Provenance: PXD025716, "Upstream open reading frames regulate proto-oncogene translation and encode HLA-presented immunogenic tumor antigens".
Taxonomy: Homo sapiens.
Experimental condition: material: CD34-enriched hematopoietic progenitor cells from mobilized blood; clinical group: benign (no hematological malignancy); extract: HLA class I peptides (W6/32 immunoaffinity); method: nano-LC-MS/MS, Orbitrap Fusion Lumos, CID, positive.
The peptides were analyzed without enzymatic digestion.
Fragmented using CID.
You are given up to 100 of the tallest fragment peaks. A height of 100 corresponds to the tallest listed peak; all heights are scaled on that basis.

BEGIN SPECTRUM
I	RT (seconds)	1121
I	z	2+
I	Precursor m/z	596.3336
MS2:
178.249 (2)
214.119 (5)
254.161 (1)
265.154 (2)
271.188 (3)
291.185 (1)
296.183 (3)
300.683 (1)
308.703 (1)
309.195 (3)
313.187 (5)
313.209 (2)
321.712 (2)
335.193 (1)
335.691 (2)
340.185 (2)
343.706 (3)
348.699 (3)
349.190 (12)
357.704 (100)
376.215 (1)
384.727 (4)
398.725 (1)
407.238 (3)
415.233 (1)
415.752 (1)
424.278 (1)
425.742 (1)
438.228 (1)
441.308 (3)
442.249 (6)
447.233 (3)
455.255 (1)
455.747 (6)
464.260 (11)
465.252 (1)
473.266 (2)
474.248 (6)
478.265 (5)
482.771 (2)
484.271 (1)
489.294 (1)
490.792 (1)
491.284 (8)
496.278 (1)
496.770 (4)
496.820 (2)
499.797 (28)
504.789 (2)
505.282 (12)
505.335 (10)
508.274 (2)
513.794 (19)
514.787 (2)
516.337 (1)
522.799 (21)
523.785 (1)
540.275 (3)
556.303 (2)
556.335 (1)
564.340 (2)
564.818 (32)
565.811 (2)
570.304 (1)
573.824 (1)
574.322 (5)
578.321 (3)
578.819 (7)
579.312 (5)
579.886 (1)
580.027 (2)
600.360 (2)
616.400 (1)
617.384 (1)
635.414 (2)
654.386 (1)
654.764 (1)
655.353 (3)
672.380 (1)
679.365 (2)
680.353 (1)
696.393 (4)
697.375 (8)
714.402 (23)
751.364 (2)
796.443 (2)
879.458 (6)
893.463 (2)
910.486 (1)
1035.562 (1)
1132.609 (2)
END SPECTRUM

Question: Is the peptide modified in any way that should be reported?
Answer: No reportable modification.

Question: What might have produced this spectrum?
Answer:
  RRKGTDVNVF, 99%

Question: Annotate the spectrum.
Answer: 265.154 y2+, 478.265 y4+, 751.364 y7+, 879.458 y8+, 1035.562 y9+, 313.209 b2+, 441.308 b3+, 714.402 b6+, 357.704 b6++, 407.238 b7++, 464.260 b8++, 513.794 b9++, 296.183 b2-NH3+, 424.278 b3-NH3+, 291.185 b5-H2O++, 696.393 b6-H2O+, 697.375 b6-NH3+, 348.699 b6-H2O++, 349.190 b6-NH3++, 796.443 b7-NH3+, 398.725 b7-NH3++, 910.486 b8-NH3+, 455.255 b8-H2O++, 455.747 b8-NH3++, 504.789 b9-H2O++, 505.282 b9-NH3++, 214.119 internal VN, 313.187 internal VNV

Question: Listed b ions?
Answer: b2, b3, b6, b7, b8 and b9.

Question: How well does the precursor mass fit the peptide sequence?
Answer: We calculate m/z 596.3333, so the error is +0.5 ppm.